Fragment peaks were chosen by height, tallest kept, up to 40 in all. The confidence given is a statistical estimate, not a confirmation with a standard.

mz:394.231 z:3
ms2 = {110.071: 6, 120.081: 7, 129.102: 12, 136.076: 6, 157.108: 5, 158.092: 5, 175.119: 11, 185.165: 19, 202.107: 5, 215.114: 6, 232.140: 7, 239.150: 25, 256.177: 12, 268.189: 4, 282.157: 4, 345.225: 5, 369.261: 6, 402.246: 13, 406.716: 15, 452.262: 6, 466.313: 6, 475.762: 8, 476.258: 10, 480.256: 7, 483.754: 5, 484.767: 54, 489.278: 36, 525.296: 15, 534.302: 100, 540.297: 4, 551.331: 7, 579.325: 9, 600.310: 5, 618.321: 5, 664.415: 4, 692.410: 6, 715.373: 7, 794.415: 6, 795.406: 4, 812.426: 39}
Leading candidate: IVRPPESGLGR (very high, 99%)
Modifications: none
Chemical formula: C51H89N17O15
Calculated monoisotopic mass: 1179.6724 Da
Intensity explained: 80%
Bond coverage: 10 of 10
Ion assignments:
175.119: y1
232.140: y2
345.225: y3
402.246: y4
489.278: y5
618.321: y6
715.373: y7
812.426: y8
406.716: y8²⁺
484.767: y9²⁺
534.302: y10²⁺
369.261: b3
466.313: b4
692.410: b6
157.108: y1-H2O
158.092: y1-NH3
215.114: y2-NH3
600.310: y6-H2O
794.415: y8-H2O
795.406: y8-NH3
475.762: y9-H2O²⁺
476.258: y9-NH3²⁺
525.296: y10-H2O²⁺
185.165: a2
664.415: a6
256.177: int. VR
480.256: int. RPPE

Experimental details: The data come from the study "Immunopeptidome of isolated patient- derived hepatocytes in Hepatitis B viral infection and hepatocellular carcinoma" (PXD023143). Species of origin: Homo sapiens. Sample details: extract: HLA-I bound peptides (immunoprecipitation). No enzymatic digestion preceded the measurement of these peptides. The fragmentation method was HCD, and the measurements were made on Orbitrap Fusion Lumos.